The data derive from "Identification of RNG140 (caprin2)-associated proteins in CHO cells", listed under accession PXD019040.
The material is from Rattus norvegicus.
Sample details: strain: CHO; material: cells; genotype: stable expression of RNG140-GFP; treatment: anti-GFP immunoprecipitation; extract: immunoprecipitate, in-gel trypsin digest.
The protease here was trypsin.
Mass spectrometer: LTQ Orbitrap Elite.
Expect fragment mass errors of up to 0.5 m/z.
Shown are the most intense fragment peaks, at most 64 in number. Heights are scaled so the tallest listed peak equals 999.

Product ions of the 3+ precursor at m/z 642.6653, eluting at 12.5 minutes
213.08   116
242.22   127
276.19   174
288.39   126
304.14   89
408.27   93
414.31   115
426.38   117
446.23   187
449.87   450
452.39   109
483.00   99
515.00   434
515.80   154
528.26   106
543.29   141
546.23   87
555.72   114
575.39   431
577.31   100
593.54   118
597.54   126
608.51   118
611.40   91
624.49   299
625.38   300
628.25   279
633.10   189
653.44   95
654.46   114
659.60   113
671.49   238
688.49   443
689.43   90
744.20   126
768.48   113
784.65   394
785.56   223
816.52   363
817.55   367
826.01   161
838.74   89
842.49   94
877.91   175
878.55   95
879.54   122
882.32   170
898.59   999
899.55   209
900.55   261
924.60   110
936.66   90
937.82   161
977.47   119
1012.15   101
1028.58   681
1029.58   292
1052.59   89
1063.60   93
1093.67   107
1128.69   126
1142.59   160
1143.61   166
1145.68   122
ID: LKN(deam)GEQLNPDQLEAVEK 90%
Elemental formula: C82H136N22O31; Mass error: -0.1 ppm; Bonds covered: 11 of 16; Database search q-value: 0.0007; Taxon: Rattus norvegicus
Interpreted peaks:
242.22  b2
276.19  y2
288.39  y5²⁺
414.31  b4
446.23  y4
449.87  b8²⁺
515.00  y9²⁺
543.29  b5
575.39  y5
653.44  b6-H2O
671.49  b6
688.49  y6
689.43  y6 M+1
784.65  b7
816.52  y7
826.01  b15²⁺
898.59  b8
899.55  b8 M+1
1028.58  y9
1029.58  y9 M+1
1142.59  y10